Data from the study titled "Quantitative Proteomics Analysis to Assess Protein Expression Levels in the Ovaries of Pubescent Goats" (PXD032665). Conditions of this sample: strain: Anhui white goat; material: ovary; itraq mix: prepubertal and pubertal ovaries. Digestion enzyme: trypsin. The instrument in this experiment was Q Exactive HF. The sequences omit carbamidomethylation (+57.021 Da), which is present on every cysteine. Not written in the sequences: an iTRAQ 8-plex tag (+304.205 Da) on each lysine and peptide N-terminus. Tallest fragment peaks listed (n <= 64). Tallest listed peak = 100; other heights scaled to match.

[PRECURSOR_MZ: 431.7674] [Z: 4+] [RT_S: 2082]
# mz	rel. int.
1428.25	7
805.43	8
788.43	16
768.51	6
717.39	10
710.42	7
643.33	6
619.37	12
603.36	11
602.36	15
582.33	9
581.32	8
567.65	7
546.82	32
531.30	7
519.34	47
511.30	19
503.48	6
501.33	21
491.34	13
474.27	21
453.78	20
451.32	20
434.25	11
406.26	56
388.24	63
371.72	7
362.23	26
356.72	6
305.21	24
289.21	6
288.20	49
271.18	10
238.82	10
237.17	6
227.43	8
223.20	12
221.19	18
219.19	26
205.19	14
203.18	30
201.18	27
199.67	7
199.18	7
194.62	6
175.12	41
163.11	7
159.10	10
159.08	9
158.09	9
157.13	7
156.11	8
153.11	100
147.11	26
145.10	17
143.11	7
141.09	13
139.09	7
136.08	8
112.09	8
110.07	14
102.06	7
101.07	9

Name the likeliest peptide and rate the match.
TLLADKGEIR [99%]

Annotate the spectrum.
102.06 = immonium E | 112.09 = immonium R-NH3 | 158.09 = y1-NH3 | 175.12 = y1 | 271.18 = y2-NH3 | 288.20 = y2 | 305.21 = whole tag | 406.26 = b1 | 453.78 = y5++ | 474.27 = y4 | 491.34 = a2 | 501.33 = b2-H2O | 511.30 = y6++ | 519.34 = b2 | 546.82 = y7++ | 603.36 = y8++ | 619.37 = int ADK | 710.42 = b8-NH3++

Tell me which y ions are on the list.
y1, y2, y4, y5, y6, y7 and y8.